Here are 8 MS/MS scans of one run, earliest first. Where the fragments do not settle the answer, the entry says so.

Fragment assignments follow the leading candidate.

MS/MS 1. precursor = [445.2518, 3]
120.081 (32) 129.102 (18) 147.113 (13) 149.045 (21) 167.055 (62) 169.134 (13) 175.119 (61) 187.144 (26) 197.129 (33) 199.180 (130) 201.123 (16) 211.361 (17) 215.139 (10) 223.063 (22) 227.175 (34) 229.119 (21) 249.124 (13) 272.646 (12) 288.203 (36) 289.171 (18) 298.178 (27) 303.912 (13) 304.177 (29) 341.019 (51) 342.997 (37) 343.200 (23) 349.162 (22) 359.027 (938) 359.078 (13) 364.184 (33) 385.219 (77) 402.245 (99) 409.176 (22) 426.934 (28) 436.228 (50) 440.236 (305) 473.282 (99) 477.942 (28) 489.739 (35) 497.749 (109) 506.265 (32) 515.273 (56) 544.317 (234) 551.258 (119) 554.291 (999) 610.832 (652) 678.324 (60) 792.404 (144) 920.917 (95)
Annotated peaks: 175.119 [y1 +R] | 288.203 [y2 +L] | 402.245 [y3 +N] | 473.282 [y4 +A] | 544.317 [y5 +A] | 440.236 [y8++ +LAE[+21.9819]] | 497.749 [y9++ +D] | 554.291 [y10++ +L] | 610.832 [y11++ +L] | 227.175 [b2 +LL] | 385.219 [y3-NH3] | 199.180 [a2] | 201.123 [int LD-CO] | 229.119 [int LD]
Best match: LLLDLAEAANLR with a sodium ion in place of a proton (+21.982 Da) (unlocalised)
Estimated probability: 0.90
Could also be: none

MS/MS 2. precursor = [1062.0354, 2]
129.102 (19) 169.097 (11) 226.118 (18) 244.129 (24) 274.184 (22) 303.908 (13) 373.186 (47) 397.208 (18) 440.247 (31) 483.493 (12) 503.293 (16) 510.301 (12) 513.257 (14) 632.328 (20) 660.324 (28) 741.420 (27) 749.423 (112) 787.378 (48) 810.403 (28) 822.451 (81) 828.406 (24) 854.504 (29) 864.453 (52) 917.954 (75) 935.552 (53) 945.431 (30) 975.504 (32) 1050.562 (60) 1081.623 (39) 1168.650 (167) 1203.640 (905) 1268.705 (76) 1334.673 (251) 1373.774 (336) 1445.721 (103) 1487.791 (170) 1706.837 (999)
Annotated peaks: 503.293 [y5] | 749.423 [y7 +VF] | 864.453 [y8 +D] | 1203.640 [y11 +PIE] | 1334.673 [y12 +M] | 975.504 [y17++] | 513.257 [b5] | 660.324 [b6 +F] | 810.403 [b14++] | 1706.837 [b15 +S] | 1445.721 [y13-NH3] | 244.129 [int DK] | 373.186 [int PFQ]
Best match: ATDKPFQMPIEDVFSIAGR at M+1
Estimated probability: 0.99
Could also be: none
Chemical formula: C95H148N24O29S | Theoretical neutral mass: 2121.0565 Da

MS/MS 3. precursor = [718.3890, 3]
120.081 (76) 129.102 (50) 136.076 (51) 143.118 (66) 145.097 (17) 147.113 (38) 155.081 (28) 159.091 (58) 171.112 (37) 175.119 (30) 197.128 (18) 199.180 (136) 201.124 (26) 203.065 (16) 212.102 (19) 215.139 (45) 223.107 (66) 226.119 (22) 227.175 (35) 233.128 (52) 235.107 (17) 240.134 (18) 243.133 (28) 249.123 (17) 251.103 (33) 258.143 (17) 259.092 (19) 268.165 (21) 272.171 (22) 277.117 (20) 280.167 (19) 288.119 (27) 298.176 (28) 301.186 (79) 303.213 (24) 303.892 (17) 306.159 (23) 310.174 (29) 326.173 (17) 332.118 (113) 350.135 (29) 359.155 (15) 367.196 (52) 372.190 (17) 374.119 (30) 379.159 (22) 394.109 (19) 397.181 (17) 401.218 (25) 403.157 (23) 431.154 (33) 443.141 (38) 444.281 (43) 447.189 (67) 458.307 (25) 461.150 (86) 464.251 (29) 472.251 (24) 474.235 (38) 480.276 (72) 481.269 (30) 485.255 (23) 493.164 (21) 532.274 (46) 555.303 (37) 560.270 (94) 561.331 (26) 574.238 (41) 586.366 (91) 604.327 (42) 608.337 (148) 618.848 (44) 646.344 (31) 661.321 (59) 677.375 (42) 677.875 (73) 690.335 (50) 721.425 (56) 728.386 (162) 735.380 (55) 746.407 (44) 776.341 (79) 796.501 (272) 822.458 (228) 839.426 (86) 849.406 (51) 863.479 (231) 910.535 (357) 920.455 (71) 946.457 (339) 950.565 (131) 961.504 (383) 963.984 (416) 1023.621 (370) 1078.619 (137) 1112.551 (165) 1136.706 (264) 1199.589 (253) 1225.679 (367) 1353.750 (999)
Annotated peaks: none made
Best match: not identified

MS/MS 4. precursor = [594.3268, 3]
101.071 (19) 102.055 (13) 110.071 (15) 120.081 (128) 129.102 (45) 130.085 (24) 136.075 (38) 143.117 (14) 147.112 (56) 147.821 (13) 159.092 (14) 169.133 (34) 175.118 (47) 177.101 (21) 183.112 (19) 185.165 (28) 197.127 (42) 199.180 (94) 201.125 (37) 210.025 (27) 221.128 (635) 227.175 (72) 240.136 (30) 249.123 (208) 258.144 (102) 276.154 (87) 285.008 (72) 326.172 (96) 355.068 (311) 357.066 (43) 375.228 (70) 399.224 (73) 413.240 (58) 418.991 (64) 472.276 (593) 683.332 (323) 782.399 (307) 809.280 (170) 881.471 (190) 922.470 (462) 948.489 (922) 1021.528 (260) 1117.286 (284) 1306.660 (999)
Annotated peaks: 147.112 [y1 +K] | 276.154 [y2 +E] | 375.228 [y3 +V] | 472.276 [y4 +P] | 249.123 [b2 +TF] | 683.332 [b6] | 782.399 [b7 +V] | 881.471 [b8 +V] | 129.102 [y1-H2O] | 130.085 [y1-NH3] | 258.144 [y2-H2O] | 221.128 [a2] | 326.172 [int DIP] | 102.055 [Imm-E] | 120.081 [Imm-F]
Best match: TFLLADVVVTDIPVEK with a sodium ion in place of a proton (+21.982 Da); the site is not settled
Estimated probability: 0.90
Could also be: none

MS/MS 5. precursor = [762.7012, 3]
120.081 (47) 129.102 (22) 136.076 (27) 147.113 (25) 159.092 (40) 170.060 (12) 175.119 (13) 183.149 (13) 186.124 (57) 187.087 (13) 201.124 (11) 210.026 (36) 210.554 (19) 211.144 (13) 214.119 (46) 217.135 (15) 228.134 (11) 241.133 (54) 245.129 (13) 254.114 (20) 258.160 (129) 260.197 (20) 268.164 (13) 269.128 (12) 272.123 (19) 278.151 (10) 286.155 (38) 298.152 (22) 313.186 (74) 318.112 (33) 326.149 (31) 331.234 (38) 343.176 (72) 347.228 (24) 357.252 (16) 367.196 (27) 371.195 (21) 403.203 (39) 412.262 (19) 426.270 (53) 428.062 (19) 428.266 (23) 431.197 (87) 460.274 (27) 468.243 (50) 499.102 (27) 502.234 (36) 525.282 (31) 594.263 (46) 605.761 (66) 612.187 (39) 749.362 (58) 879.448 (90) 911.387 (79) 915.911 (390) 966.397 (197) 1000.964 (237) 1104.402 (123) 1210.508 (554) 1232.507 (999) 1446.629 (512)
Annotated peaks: none made
Best match: no reliable match

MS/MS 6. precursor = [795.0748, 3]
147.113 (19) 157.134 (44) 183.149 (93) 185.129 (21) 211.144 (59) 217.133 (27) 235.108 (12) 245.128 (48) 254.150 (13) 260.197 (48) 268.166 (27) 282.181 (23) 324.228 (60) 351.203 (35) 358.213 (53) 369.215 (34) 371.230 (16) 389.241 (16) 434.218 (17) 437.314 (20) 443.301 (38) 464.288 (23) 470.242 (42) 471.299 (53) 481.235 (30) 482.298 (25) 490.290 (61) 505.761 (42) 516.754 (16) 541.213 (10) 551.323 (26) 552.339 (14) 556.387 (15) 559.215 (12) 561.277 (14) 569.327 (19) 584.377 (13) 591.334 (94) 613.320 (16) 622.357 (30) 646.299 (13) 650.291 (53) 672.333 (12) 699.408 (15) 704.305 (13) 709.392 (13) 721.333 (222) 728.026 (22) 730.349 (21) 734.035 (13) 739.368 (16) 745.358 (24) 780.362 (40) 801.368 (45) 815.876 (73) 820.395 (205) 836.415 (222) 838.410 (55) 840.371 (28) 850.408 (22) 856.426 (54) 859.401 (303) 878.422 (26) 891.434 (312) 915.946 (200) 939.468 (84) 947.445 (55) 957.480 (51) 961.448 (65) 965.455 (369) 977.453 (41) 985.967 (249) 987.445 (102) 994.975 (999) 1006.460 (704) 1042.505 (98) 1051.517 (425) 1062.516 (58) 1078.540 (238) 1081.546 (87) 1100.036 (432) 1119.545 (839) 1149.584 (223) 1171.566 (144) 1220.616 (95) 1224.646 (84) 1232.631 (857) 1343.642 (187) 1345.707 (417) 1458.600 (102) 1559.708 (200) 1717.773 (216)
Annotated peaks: none made
Best match: unassigned

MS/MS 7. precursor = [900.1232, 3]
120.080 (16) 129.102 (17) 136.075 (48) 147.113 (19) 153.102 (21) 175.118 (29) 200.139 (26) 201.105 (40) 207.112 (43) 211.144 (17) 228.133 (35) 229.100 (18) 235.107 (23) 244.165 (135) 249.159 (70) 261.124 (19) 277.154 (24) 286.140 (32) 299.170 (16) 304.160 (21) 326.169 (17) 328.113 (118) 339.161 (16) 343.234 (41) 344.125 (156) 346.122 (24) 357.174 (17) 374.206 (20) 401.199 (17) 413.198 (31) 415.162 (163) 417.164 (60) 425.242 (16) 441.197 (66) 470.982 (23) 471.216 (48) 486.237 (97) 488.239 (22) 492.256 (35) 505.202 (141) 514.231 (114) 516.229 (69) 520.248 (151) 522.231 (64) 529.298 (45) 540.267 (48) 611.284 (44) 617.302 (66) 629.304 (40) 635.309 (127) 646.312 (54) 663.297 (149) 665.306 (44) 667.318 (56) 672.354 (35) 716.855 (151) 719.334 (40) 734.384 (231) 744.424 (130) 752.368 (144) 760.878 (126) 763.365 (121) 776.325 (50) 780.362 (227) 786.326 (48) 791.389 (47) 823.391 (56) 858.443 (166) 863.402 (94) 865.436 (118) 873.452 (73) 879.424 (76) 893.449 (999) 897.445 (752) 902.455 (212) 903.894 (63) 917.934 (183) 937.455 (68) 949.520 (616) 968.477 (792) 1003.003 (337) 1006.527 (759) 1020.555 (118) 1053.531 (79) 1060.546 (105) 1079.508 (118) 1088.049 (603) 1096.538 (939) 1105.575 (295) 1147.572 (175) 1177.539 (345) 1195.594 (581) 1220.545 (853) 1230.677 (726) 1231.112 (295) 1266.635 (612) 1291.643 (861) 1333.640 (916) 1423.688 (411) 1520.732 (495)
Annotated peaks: 175.118 [y1 +R] | 304.160 [y2 +E] | 522.231 [y3 +W[+31.9898]] | 635.309 [y4 +L] | 734.384 [y5 +V] | 897.445 [y6 +Y] | 968.477 [y7 +A] | 1096.538 [y8 +Q] | 1195.594 [y9 +V] | 1266.635 [y10 +A] | 520.248 [b5] | 617.302 [b6 +P] | 780.362 [b7 +Y] | 893.449 [b8 +I] | 1220.545 [b11 +PDD] | 1333.640 [b12 +L] | 667.318 [b12++] | 716.855 [b13++ +V] | 752.368 [b14++ +A] | 505.202 [y3-NH3] | 879.424 [y6-H2O] | 1079.508 [y8-NH3] | 540.267 [y8-NH3++] | 492.256 [a5] | 200.139 [int VQ-CO] | 207.112 [int AY-CO] | 211.144 [int PL] | 228.133 [int VQ] | 235.107 [int AY] | 249.159 [int YI-CO] | 261.124 [int PY] | 277.154 [int YI] | 299.170 [int AVQ] | 326.169 [int IPD] | 328.113 [int PDD] | 374.206 [int LPY] | 441.197 [int IPDD] | 136.075 [Imm-Y]
Best match: HDGPLPYIPDDLVAVQAYVLW[+31.9898]ER
Estimated probability: 0.90
Could also be: none
Chemical formula: C125H184N30O37 | Theoretical neutral mass: 2697.3439 Da | Error: +1.4 ppm

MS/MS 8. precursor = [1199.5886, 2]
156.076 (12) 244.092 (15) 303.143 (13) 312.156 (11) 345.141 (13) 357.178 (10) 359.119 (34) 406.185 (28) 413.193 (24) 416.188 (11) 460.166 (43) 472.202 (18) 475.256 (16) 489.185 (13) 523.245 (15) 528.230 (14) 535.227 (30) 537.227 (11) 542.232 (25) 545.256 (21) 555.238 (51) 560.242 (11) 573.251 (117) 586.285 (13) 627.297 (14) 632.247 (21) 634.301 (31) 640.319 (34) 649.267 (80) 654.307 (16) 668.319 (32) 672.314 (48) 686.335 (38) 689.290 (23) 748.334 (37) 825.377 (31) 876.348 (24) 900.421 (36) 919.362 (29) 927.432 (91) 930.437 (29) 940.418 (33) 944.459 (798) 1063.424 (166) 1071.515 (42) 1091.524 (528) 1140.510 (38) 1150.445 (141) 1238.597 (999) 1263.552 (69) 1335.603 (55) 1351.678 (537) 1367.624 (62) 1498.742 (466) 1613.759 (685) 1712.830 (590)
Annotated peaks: 406.185 [y3 +GC[+71.0371]R] | 535.227 [y4 +E] | 649.267 [y5 +N] | 748.334 [y6 +V] | 944.459 [y8 +PV] | 1091.524 [y9 +F] | 1238.597 [y10 +F] | 1351.678 [y11 +I] | 1498.742 [y12 +F] | 1613.759 [y13 +D] | 1712.830 [y14 +V] | 573.251 [b5] | 686.335 [b6 +I] | 900.421 [b8 +VD] | 632.247 [y5-NH3] | 927.432 [y8-NH3] | 312.156 [b3-H2O] | 555.238 [b5-H2O] | 668.319 [b6-H2O] | 545.256 [a5] | 244.092 [int DQ] | 345.141 [int TDQ] | 357.178 [int QDI] | 359.119 [int DQD] | 460.166 [int TDQD] | 472.202 [int DQDI] | 475.256 [int IVDF]
Best match: LTDQDIVDFIFFPVVNEGC[+71.0371]R
Estimated probability: 0.70
Could also be: anything else - 0.30

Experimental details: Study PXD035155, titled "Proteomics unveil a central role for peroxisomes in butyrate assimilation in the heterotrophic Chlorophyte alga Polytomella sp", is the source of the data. The origin of the sample is Polytomella sp. SAG 198.80. Conditions of this sample: strain: SAG 198.80; material: cells; medium: HBP medium with butyrate (1 gC/L); time: exponential growth phase. Enzymatic digestion was performed using trypsin. Recorded on Q Exactive HF.